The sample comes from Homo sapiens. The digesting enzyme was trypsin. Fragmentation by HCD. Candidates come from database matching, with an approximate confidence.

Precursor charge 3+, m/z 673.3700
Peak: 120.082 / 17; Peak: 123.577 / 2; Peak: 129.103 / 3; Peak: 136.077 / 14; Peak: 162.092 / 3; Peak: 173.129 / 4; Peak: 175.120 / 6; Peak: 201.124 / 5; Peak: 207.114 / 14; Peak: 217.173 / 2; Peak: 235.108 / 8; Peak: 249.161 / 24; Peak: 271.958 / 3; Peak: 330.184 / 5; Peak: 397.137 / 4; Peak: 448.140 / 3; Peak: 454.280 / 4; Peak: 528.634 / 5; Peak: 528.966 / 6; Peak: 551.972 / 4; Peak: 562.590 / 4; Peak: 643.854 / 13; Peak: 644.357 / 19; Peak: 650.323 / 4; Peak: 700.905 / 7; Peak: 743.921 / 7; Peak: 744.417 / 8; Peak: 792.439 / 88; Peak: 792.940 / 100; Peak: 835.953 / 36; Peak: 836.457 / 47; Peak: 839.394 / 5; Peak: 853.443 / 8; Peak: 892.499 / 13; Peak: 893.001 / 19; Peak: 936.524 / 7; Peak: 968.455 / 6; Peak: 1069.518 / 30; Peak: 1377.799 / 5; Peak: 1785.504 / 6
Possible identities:
* FSLSPSLGPQASRFLPSAR [90%]
Molecular formula: C91H144N26O26
Theoretical neutral mass: 2017.0745 Da
Matched intensity: 68%
Backbone bonds with an ion: 5 of 18
Taxon: Homo sapiens
Observed mass: 2017.088 Da
Residues the ladder does not order: F1-S2, P5-L7, G8-A18
Marked peaks: 175.120 y1, 643.854 y12^2, 792.439 y15^2, 835.953 y16^2, 892.499 y17^2, 235.108 b2, 330.184 b3-H2O, 207.114 a2, 120.082 immonium F, 644.357 y12^2 M+1, 792.940 y15^2 M+1, 836.457 y16^2 M+1, 893.001 y17^2 M+1